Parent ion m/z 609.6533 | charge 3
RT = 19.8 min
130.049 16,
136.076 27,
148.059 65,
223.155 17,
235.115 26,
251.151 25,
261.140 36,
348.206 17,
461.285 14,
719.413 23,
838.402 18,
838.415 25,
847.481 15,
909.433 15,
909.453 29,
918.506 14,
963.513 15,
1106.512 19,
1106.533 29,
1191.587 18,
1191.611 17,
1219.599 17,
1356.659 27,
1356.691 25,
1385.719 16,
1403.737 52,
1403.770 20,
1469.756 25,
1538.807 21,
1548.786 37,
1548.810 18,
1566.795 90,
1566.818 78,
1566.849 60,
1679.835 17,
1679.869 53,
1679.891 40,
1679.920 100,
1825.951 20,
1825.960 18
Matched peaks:
- y1-H2O+, 130.05
- imm. Y, 136.08
- y1+, 148.06
- y2+, 261.14
- b3+, 348.21
- b4+, 461.29
- y7+, 838.40
- b8+, 847.48
- y8+, 909.43
- b9+, 918.51
- b14-H2O+, 1385.72
- b14+, 1403.74
- a15+, 1538.81
- b15-H2O+, 1548.79
- b15+, 1566.80
- b16+, 1679.89
Candidate: LPHILDTGAAGRNSYLE (0.99)
Chemical formula: C80H127N23O26 | Theoretical neutral mass: 1825.9323 Da | Bonds covered: 8 of 16 | Protein match: Protein disulfide-isomerase A6 (PDIA6, Q15084) | Taxon: Homo sapiens | Residues whose order the peaks leave open: L1-H3, L5-G8, G11-S14

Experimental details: The sample was obtained from Homo sapiens. Conditions of this sample: run type: fraction series; strain: IHW09090; material: HLA-homozygous B lymphoblastoid cells; medium: RPMI with 15% fetal bovine serum and sodium pyruvate; extract: HLA-DQ-bound peptides (SPVL3 antibody affinity eluate); fraction: RP-HPLC fraction 21. The workflow contained no protease digestion step. The spectra were recorded on TripleTOF 5600.